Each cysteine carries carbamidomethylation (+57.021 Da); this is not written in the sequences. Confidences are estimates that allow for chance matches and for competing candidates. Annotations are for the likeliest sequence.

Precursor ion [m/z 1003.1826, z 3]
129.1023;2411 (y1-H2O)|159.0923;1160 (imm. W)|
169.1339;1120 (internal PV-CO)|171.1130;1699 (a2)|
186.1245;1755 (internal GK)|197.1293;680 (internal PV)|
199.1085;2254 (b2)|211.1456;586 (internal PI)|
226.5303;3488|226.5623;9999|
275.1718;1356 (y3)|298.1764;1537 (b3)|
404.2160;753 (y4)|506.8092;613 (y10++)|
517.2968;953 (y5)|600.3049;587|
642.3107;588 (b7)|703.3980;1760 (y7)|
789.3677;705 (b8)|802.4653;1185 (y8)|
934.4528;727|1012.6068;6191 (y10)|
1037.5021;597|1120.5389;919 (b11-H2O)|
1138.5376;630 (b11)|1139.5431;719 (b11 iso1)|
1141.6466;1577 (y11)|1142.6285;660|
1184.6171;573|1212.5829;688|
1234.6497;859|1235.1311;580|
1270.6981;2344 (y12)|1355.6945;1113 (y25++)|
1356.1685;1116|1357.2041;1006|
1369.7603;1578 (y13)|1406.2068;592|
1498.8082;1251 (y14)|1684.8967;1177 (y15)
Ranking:
- TPVGGETFSYVGKWEVEEPIVSVIEGAK | 0.99
Elemental formula: C138H211N31O44; Theoretical neutral mass: 3006.5226 Da; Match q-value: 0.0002; Source protein: Calnexin (FOMPIDRAFT_1040529, S8FQB4); Order not fixed by the main ion series: T1-P2, G4-T7, S9-V11, G12-K13, P19-I20, S22-V23, G26-K28

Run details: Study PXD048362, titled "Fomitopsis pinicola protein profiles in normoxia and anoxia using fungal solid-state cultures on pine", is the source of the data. Source organism: Fomitopsis pinicola. Protein cleavage by trypsin. Spectrometer: Orbitrap Exploris 480.